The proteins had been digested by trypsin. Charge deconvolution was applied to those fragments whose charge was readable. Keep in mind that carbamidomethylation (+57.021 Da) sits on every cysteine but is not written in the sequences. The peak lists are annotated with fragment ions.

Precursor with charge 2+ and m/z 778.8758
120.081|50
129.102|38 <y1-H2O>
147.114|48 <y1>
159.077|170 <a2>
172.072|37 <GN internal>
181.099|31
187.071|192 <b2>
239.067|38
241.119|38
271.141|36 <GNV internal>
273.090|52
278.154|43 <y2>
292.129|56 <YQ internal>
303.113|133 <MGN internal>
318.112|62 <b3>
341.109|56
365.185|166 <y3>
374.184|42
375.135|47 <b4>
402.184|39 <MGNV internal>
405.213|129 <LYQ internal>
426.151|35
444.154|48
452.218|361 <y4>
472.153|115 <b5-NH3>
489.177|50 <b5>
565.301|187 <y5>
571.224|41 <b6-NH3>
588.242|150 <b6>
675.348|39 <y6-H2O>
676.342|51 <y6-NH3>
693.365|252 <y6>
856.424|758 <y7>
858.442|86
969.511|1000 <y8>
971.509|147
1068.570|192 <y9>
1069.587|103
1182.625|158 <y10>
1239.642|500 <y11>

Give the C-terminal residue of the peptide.
Residue: lysine (K).

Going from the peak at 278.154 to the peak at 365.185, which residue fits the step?
The peaks are 87.031 apart, matching serine (S) with residue mass 87.032.

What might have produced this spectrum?
DAMGNVLYQLSSMK (99%)

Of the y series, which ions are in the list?
y1, y2, y3, y4, y5, y6, y7, y8, y9, y10 and y11.

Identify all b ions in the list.
b2, b3, b4, b5 and b6.

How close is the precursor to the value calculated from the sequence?
The calculated m/z equals 778.8760; accordingly, the error equals -0.3 ppm.